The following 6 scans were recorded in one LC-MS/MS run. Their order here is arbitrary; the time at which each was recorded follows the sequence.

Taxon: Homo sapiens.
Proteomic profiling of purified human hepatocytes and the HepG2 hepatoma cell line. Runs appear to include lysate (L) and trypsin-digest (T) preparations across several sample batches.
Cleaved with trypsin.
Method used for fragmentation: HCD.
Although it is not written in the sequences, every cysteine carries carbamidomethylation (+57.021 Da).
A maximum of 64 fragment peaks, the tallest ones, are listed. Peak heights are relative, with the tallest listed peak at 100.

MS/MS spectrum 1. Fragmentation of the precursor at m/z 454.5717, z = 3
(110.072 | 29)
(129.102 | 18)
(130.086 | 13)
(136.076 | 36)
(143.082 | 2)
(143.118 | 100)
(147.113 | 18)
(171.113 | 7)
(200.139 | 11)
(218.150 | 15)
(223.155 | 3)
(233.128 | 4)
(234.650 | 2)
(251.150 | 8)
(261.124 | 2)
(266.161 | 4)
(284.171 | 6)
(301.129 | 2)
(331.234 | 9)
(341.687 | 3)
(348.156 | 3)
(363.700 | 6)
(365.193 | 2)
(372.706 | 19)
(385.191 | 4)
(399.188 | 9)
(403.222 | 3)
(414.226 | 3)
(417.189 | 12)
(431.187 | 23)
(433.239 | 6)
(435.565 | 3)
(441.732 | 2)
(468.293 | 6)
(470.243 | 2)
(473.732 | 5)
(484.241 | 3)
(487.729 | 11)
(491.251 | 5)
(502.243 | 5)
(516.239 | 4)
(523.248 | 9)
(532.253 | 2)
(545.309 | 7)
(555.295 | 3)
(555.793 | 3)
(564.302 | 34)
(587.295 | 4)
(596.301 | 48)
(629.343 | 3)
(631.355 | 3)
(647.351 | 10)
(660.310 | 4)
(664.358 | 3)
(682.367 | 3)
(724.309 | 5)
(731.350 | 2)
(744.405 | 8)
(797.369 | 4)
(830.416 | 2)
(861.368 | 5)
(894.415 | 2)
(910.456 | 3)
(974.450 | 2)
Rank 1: GIGREM[Oxidation]AYHLAK [99%]
Assignments: y1 147.11, y2 218.15, y3 331.23, y4 468.29, y4++ 234.65, y5 631.36, y10++ 596.30, y11+++ 435.57, b2 171.11, b6 660.31, b7 731.35, b8 894.42, b9++ 516.24, y1-H2O 129.10, y1-NH3 130.09, y10-CH4SO++ 564.30, y10-H2O++ 587.30, b8-CH4SO 830.42, a2 143.12, a3 200.14, prec-CH4SO+++ 433.24, HL-CO internal 223.16, HL internal 251.15, YH internal 301.13, imm H 110.07, imm Y 136.08
Eluted at 53.9 min

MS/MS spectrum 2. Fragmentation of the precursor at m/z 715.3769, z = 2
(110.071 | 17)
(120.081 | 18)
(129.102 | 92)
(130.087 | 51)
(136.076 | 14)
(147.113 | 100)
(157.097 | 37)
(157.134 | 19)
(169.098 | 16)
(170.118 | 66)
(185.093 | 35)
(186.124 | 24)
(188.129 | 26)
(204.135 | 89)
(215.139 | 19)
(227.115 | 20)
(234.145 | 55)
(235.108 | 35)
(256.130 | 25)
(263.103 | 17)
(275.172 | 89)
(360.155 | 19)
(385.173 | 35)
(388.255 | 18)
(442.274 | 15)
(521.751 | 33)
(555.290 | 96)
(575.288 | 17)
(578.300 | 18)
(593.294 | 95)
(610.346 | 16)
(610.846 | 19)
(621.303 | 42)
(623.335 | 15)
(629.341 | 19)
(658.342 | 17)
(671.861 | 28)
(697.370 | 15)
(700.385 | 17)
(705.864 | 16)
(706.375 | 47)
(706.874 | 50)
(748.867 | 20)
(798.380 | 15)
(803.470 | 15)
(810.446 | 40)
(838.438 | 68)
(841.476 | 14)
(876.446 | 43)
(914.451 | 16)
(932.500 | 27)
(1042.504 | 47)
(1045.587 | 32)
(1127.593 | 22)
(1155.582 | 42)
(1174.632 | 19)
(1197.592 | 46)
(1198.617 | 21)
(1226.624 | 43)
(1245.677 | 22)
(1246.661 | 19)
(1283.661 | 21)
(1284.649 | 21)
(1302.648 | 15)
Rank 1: SPAEIERMQIAGK [99%]
Assignments: y1 147.11, y2 204.14, y3 275.17, y4 388.26, y7 803.47, y8 932.50, y9 1045.59, y10 1174.63, y11 1245.68, y11++ 623.34, y12++ 671.86, b2 185.09, b3 256.13, b4 385.17, b8 914.45, b9 1042.50, b9++ 521.75, b10 1155.58, b10++ 578.30, b11 1226.62, b12 1283.66, y1-H2O 129.10, y1-NH3 130.09, y2-H2O 186.12, a2 157.10, a10 1127.59, prec-H2O++ 706.38, prec-NH3++ 706.87, PA internal 169.10
Probably co-isolated: SRPVDPSVPFDSK/2 at m/z 715.87, with y2 234.15, b5 555.29, y5 593.29, y8 876.45, b11 1197.59
Eluted at 81.5 min

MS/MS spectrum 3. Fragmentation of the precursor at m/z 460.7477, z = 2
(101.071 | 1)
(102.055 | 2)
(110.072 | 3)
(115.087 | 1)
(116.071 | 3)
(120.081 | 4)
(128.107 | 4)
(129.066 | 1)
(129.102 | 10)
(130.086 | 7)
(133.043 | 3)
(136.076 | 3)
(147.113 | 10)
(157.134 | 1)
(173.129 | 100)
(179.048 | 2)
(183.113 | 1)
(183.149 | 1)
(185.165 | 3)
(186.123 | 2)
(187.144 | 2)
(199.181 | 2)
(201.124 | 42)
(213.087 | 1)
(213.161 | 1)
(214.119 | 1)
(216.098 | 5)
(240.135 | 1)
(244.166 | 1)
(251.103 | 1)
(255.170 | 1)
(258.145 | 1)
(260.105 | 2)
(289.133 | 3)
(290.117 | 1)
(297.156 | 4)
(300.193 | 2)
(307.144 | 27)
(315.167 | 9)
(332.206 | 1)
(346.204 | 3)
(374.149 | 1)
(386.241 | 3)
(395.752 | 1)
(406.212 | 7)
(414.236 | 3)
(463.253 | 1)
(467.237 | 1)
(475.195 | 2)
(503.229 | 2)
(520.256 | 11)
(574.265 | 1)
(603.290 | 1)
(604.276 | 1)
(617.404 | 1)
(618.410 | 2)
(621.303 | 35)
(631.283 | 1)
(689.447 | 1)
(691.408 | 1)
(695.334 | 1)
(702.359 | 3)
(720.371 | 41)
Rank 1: SLVTNVCK [99%]
Assignments: y1 147.11, y2 307.14, y3 406.21, y4 520.26, y5 621.30, y6 720.37, b2 201.12, b3 300.19, y1-H2O 129.10, y1-NH3 130.09, y2-H2O 289.13, y2-NH3 290.12, y4-NH3 503.23, y5-H2O 603.29, y5-NH3 604.28, y6-H2O 702.36, b2-H2O 183.11, a2 173.13, LV-CO internal 185.17, NV-CO internal 186.12, LV internal 213.16, NV internal 214.12, TN internal 216.10, VC internal 260.11, VTN-H2O internal 297.16, VTN internal 315.17, NVC internal 374.15, VTNV internal 414.24, TNVC internal 475.20, imm C(cam) 133.04
Eluted at 60.2 min

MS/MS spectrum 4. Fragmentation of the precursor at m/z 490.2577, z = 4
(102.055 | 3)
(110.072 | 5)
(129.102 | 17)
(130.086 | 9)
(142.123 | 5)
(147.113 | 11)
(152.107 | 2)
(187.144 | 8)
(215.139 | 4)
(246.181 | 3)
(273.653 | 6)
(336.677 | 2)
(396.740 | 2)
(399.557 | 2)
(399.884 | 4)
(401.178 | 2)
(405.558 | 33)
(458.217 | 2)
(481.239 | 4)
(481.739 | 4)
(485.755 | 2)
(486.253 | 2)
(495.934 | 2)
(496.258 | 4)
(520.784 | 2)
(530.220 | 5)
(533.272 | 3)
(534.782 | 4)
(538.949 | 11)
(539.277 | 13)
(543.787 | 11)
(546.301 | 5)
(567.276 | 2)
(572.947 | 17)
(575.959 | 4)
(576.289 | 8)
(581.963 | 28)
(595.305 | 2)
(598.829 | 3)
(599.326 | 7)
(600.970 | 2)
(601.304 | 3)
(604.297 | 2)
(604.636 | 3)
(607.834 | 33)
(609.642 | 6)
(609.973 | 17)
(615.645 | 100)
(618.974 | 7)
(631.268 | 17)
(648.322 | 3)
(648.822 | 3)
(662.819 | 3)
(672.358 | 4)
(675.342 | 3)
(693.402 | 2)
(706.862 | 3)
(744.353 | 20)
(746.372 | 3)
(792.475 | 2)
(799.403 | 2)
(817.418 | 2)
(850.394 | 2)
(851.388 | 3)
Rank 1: LTEERDQRIAAENREK [99%]
Assignments: y1 147.11, y4 546.30, y4++ 273.65, y5 675.34, y7 817.42, y10++ 607.83, y10+++ 405.56, y12+++ 495.93, y13+++ 538.95, y14+++ 581.96, y15+++ 615.65, b2 215.14, b6 744.35, b12++ 706.86, b15+++ 604.64, y1-H2O 129.10, y1-NH3 130.09, y7-H2O 799.40, y10-H2O++ 598.83, y10-NH3++ 599.33, a2 187.14, prec-H2O++++ 485.76, ERD internal 401.18, EERD internal 530.22, imm E 102.06
Eluted at 43.2 min

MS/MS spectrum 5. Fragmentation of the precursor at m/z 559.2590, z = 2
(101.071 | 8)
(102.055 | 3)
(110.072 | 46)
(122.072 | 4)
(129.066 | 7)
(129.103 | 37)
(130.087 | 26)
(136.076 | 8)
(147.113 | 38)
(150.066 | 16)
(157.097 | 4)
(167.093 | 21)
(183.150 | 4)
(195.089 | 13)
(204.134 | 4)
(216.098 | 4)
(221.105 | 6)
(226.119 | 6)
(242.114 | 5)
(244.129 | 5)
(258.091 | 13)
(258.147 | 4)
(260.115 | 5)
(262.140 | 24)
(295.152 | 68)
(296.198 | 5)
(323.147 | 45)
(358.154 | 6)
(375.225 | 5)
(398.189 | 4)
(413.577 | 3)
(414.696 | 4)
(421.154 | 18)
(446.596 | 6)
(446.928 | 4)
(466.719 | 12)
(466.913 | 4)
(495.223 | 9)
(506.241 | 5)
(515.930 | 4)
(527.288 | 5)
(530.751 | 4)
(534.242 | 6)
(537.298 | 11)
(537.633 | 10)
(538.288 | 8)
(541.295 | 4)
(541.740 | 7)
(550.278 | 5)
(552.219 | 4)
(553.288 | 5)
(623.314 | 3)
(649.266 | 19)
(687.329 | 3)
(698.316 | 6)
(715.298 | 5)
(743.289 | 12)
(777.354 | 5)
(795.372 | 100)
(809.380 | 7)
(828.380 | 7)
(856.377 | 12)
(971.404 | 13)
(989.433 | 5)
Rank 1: GAGHPCYLDK [99%]
Assignments: y1 147.11, y2 262.14, y3 375.23, y4 538.29, y5 698.32, y6 795.37, y6++ 398.19, y7++ 466.72, y9++ 530.75, b2 129.07, b4 323.15, b7 743.29, b8 856.38, b9 971.40, y1-H2O 129.10, y1-NH3 130.09, y2-H2O 244.13, y6-H2O 777.35, a2 101.07, a4 295.15, a7 715.30, a8 828.38, GH-CO internal 167.09, GH internal 195.09, PC internal 258.09, PCY internal 421.15, PCYL internal 534.24, PCYLD internal 649.27, imm H 110.07, imm Y 136.08
Eluted at 44.2 min

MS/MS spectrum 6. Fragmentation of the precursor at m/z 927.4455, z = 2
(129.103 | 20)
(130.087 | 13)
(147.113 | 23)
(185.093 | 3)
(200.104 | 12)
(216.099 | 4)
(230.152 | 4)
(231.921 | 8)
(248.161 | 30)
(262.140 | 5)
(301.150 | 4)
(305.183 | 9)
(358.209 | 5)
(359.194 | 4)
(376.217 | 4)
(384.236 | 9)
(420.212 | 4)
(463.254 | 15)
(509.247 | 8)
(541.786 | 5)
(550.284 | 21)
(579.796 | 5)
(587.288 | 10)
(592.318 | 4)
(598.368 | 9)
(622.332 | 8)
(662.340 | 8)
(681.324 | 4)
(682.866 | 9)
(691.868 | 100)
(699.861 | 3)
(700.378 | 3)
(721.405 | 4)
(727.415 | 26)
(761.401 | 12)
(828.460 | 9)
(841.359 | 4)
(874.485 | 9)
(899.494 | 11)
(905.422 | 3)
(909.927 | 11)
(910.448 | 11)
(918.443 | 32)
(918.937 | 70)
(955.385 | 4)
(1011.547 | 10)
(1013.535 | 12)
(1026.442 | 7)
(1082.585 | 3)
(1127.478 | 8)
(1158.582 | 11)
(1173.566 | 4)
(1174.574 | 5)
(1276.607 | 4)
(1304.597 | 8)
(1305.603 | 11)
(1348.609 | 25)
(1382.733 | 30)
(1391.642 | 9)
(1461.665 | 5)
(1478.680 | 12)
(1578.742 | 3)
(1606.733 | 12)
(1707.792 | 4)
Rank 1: INRTLETANCMSSQTK [99%]
Assignments: y1 147.11, y2 248.16, y3 376.22, y4 463.25, y5 550.28, y6 681.32, y7 841.36, y8 955.39, y9 1026.44, y10 1127.48, b3 384.24, b5 598.37, b6 727.42, b7 828.46, b8 899.49, b9 1013.54, b10 1173.57, b10++ 587.29, b11 1304.60, b12 1391.64, b13 1478.68, b14 1606.73, b15 1707.79, y1-H2O 129.10, y1-NH3 130.09, y2-H2O 230.15, y3-H2O 358.21, y3-NH3 359.19, b13-NH3 1461.67, a11 1276.61, a14 1578.74, prec-H2O++ 918.44, prec-NH3++ 918.94, SQ internal 216.10, b10 isotope 1174.57, b11 isotope 1305.60
Eluted at 64.7 min